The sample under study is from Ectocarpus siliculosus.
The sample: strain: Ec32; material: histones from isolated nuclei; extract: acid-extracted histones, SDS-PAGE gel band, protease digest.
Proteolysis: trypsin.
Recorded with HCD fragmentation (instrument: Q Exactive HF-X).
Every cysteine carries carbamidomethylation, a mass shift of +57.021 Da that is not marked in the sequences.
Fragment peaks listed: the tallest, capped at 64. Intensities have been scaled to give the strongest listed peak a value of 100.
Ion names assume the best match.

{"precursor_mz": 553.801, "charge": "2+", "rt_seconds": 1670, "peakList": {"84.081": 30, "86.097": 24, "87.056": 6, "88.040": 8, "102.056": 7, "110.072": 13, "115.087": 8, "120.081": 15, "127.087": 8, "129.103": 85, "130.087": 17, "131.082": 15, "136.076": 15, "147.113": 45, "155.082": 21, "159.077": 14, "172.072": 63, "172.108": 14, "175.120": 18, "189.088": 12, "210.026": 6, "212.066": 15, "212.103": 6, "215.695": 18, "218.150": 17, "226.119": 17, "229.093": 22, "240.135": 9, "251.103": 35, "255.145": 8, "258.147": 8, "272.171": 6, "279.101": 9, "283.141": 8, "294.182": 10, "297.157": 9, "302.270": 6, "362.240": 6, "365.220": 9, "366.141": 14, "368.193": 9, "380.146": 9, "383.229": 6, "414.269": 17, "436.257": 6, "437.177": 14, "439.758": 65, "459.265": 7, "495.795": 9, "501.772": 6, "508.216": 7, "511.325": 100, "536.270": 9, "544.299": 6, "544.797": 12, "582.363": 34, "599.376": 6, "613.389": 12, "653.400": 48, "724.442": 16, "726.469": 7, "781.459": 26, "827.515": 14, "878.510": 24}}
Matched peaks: {"147.11": "y1", "218.15": "y2", "414.27": "y4", "511.33": "y5", "582.36": "y6", "653.40": "y7", "724.44": "y8", "781.46": "y9", "878.51": "y10", "439.76": "y10++", "172.07": "b2", "229.09": "b3", "129.10": "y1-H2O", "130.09": "y1-NH3", "212.07": "b3-NH3", "366.14": "b5-NH3", "437.18": "b6-NH3", "508.22": "b7-NH3", "87.06": "a1", "544.80": "p-H2O++", "127.09": "int(GP-CO)", "155.08": "int(GP)", "212.10": "int(GGP)", "226.12": "int(PGA)", "240.14": "int(AAP)", "283.14": "int(GPGA)", "294.18": "int(PPV)", "297.16": "int(PGAA)", "365.22": "int(APPV)", "368.19": "int(PGAAA)", "84.08": "imm. K-NH3"}
Best hit: NGGPGAAAPPVAK
Posterior probability: 99%
Not ruled out: n/a
Modifications: none
Chemical formula: C48H79N15O15
Calculated mass: 1105.5880 Da
Protein: Uncharacterized protein (Esi_0173_0067, D7FN35)
Protein positions: 908-920
Organism: Ectocarpus siliculosus
Neutral mass: 1105.587 Da